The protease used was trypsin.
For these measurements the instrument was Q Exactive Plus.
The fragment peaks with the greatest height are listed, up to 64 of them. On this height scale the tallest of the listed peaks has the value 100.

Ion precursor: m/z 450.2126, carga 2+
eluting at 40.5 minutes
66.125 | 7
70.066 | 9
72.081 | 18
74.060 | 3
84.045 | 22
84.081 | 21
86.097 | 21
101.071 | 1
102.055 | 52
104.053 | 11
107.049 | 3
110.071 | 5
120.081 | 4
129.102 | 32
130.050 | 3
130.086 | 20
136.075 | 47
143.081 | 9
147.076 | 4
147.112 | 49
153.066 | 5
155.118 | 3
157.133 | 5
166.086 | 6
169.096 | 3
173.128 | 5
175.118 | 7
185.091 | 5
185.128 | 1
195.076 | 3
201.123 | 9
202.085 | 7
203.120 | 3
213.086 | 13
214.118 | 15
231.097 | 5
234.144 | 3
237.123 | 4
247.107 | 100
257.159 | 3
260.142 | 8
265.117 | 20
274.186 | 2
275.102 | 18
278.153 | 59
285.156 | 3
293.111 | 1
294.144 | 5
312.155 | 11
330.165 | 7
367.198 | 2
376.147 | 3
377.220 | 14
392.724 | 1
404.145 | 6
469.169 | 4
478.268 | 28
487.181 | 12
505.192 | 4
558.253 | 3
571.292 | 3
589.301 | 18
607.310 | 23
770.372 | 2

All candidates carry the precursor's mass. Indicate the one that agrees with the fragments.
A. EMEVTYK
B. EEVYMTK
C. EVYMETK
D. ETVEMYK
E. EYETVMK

Option E, EYETVMK.

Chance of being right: 0.99
Fragment assignments: 278.153 [y2]; 102.055 [a1]; 147.112 [y1]; 136.075 [imm. Y]; 129.102 [y1-18]; 478.268 [y4]; 607.310 [y5]; 84.045 [imm. E-18]; 84.081 [imm. K-17]; 130.086 [y1-17]; 265.117 [a2]; 275.102 [b2-18]; 589.301 [y5-18]; 72.081 [imm. V]; 377.220 [y3]; 213.086 [int(ET-18)]; 104.053 [imm. M]; 312.155 [int(ETV-18)]; 201.123 [int(TV)]; 260.142 [y2-18]; 330.165 [int(ETV)]; 404.145 [b3-18]; 173.128 [int(TV-28)]; 231.097 [int(ET)]; 505.192 [b4-18]; 74.060 [imm. T]; 770.372 [y6]; 293.111 [b2]